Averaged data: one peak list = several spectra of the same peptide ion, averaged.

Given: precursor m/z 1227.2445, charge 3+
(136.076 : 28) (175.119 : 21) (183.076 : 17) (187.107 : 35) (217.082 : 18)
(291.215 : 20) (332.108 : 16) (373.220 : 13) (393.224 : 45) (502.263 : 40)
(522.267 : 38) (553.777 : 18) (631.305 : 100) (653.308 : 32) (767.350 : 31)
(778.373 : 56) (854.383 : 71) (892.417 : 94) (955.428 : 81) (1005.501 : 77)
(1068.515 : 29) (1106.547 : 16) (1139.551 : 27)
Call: (itraq4)-VEEEFNLTSEDVEASIANQQYALTSNMEFAR (0.99)
Mods: an iTRAQ 4-plex tag on the N-terminus; Formula: C155[13C]3H243N40[15N]O58S; Monoisotopic mass: 3678.7117 Da; Matched intensity: 90%; Cleavages seen: 16 of 30; Residues the ladder does not order: V1-E2, S9-Y21, F29-A30
Labelled peaks:
175.119  y1
393.224  y3
522.267  y4
653.308  y5
767.350  y6
854.383  y7
955.428  y8
1068.515  y9
1139.551  y10
373.220  b2
502.263  b3
631.305  b4
778.373  b5
892.417  b6
1005.501  b7
1106.547  b8
217.082  internal SE
332.108  internal SED
136.076  immonium Y

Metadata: organism=Plasmodium falciparum. The data were collected using HCD fragmentation.